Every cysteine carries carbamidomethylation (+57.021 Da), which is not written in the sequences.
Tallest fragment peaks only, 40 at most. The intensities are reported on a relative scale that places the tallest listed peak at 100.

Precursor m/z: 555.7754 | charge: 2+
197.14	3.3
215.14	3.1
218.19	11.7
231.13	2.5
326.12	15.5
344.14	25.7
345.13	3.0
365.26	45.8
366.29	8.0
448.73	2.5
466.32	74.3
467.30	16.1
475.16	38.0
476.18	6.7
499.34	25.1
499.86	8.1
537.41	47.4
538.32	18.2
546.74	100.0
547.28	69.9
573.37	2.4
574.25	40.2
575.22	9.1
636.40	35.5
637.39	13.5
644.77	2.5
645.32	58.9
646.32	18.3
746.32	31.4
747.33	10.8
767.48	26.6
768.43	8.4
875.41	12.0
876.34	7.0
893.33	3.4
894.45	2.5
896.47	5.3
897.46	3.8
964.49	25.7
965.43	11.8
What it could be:
  [+42.0106]-ATEMVATFAK (99%)
Modified residues: acetylation on the N-terminus
Formula: C49H79N11O16S
Mass error: -5.8 ppm
Bonds covered: 9 of 9
Protein's organism: Prymnesium parvum
Observed mass: 1109.536 Da
Residues whose order the peaks leave open: none
Peaks accounted for: 218.19 is y2; 365.26 is y3; 466.32 is y4; 537.41 is y5; 636.40 is y6; 767.48 is y7; 896.47 is y8; 448.73 is y8²⁺; 499.34 is y9²⁺; 215.14 is b2; 344.14 is b3; 475.16 is b4; 574.25 is b5; 645.32 is b6; 746.32 is b7; 893.33 is b8; 964.49 is b9; 197.14 is b2-H2O; 326.12 is b3-H2O; 875.41 is b8-H2O; 546.74 is parent-H2O²⁺; 366.29 is y3 iso1; 467.30 is y4 iso1; 476.18 is b4 iso1; 538.32 is y5 iso1; 575.22 is b5 iso1; 637.39 is y6 iso1; 646.32 is b6 iso1; 747.33 is b7 iso1; 768.43 is y7 iso1; 876.34 is b8-H2O iso1; 894.45 is b8 iso1; 897.46 is y8 iso1; 965.43 is b9 iso1

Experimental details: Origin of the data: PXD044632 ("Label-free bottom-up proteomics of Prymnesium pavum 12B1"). The sample was prepared from Prymnesium parvum. Experimental condition: strain: 12B1; material: lyophilized cell pellet; extract: tryptic peptides (urea/SDS lysate). The digestion used trypsin. Acquisition: CID on Orbitrap Fusion. Low-resolution MS/MS; allow 0.5 m/z on fragment masses.